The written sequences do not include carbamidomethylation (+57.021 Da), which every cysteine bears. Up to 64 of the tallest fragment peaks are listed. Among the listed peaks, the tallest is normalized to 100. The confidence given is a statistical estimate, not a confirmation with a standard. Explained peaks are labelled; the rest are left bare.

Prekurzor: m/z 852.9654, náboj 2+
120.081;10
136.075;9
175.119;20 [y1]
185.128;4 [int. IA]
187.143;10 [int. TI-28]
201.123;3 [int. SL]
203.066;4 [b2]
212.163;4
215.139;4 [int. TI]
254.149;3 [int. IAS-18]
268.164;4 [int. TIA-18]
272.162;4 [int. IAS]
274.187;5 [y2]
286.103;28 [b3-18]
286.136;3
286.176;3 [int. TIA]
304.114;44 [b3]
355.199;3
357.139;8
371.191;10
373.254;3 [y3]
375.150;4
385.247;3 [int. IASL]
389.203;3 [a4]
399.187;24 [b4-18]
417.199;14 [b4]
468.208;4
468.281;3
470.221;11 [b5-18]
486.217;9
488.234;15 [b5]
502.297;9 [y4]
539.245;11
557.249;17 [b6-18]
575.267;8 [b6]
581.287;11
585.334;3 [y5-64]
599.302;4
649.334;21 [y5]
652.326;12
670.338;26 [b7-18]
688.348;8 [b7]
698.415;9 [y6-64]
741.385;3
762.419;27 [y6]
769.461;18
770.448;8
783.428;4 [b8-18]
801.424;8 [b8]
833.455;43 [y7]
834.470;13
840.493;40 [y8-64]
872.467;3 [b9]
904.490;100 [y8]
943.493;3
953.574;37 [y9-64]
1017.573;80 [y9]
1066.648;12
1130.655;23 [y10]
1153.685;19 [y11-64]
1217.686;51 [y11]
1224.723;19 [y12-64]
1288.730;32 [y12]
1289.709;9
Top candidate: SDTIASLLAALM(ox)EVVR
Confidence in the match: near certain
Elemental formula: C73H129N19O25S; Calculated mass: 1703.9128 Da; Mass error: +2.0 ppm; Matched intensity: 82%; Bonds covered: 14 of 15; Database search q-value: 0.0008; Precursor neutral mass: 1703.916 Da; Order not shown by the fragments: S1-D2

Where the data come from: The origin of the sample is Arabidopsis thaliana. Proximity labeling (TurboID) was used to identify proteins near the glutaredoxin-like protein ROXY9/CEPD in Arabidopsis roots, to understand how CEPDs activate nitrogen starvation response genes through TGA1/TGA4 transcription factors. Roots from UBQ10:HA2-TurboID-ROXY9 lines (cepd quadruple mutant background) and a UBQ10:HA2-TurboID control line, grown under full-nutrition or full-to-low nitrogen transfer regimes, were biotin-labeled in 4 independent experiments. Conditions of this sample: strain: Col-0; material: root; treatment: biotin 150 µM, 1 h; extract: streptavidin pull-down of biotinylated proteins. Proteolysis was carried out with trypsin. Measured on Q Exactive HF. Fragment m/z values are singly charged equivalents where a charge could be assigned, and as recorded otherwise.